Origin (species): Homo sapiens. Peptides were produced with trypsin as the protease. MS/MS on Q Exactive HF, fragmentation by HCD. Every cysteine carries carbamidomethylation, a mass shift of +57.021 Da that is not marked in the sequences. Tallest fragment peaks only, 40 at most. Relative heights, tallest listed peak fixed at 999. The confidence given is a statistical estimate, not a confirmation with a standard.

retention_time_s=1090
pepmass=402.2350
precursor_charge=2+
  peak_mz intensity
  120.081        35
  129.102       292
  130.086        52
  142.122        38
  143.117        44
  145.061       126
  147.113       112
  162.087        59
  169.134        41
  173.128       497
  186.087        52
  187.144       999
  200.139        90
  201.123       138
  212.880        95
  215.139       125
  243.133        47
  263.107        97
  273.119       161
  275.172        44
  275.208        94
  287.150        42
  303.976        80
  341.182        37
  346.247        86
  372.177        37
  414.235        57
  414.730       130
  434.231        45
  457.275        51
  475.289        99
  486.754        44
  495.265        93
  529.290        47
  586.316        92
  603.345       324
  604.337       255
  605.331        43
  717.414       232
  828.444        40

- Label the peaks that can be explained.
  147.113  y1
275.208  y2
346.247  y3
475.289  y4
604.337  y5
200.139  b2
129.102  y1-H2O
130.086  y1-NH3
457.275  y4-H2O
586.316  y5-H2O

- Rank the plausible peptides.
  - AKEEAKK (high)

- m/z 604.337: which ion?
  The identity of the m/z 604.337 peak is y5: the last 5 residues (EEAKK), charge 1+.

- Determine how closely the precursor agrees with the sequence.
  m/z calculated: 402.2347. Resulting error: +0.7 ppm.

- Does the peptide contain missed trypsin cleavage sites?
  n = 2; after K2 and K6.